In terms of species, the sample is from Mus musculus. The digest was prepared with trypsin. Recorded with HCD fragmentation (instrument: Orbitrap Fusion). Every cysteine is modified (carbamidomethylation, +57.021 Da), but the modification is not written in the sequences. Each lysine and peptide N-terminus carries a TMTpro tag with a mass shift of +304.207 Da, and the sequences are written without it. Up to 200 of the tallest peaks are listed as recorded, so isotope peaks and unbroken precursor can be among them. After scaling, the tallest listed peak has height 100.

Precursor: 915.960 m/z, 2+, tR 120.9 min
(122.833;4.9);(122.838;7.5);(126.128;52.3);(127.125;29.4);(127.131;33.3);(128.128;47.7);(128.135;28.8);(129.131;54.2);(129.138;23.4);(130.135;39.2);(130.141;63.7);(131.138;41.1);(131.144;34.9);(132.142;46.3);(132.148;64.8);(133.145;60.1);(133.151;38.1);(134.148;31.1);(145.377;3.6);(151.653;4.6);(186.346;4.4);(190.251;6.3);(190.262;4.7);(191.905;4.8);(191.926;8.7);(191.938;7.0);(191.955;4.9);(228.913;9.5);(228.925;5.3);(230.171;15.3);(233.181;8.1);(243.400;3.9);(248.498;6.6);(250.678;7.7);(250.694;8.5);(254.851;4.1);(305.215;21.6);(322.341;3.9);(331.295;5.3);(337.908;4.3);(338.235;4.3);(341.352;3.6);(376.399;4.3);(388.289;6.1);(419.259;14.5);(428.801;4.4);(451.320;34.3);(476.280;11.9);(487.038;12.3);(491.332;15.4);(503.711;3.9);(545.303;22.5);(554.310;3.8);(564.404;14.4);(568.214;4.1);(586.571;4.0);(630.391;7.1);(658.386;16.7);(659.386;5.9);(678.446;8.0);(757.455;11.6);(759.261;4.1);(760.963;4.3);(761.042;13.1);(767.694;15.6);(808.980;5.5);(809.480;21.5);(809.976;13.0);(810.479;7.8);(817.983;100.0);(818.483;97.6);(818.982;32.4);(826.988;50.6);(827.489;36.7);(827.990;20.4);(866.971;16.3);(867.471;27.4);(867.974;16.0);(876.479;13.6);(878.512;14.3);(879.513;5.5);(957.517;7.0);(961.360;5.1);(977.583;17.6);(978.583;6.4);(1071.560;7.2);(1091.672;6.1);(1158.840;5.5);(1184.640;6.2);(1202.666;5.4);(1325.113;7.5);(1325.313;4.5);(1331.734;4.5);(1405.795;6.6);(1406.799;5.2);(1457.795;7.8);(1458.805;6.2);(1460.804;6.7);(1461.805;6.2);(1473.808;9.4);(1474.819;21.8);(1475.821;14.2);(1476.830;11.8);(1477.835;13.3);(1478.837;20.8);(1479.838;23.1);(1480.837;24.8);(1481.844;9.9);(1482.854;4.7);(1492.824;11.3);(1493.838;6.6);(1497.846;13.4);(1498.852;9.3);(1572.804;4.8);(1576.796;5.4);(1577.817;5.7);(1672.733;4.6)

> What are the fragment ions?
451.32 (y1+ +K), 564.40 (y2+ +L), 678.45 (y3+ +N), 809.48 (y4+ +M), 419.26 (b1+ +N), 476.28 (b2+ +G), 878.51 (y5-H3PO4+), 977.58 (y6-H3PO4+), 545.30 (b3-H3PO4+), 658.39 (b4-H3PO4+), 757.46 (b5-H3PO4+), 866.97 (precursor-H3PO4++), 305.22 (tag ion), 126.13 (tag reporter), 127.13 (tag reporter), 127.13 (tag reporter), 128.13 (tag reporter), 128.14 (tag reporter), 129.13 (tag reporter), 129.14 (tag reporter), 130.14 (tag reporter), 130.14 (tag reporter), 131.14 (tag reporter), 131.14 (tag reporter), 132.14 (tag reporter), 132.15 (tag reporter), 133.15 (tag reporter), 133.15 (tag reporter), 134.15 (tag reporter), 659.39 (b4-H3PO4+ isotope), 810.48 (y4+ isotope), 867.47 (precursor-H3PO4++ isotope), 867.97 (precursor-H3PO4++ 2nd isotope), 879.51 (y5-H3PO4+ isotope), 978.58 (y6-H3PO4+ isotope)

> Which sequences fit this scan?
NGS(+79.97)IVS(+79.97)MNLK, probability 0.99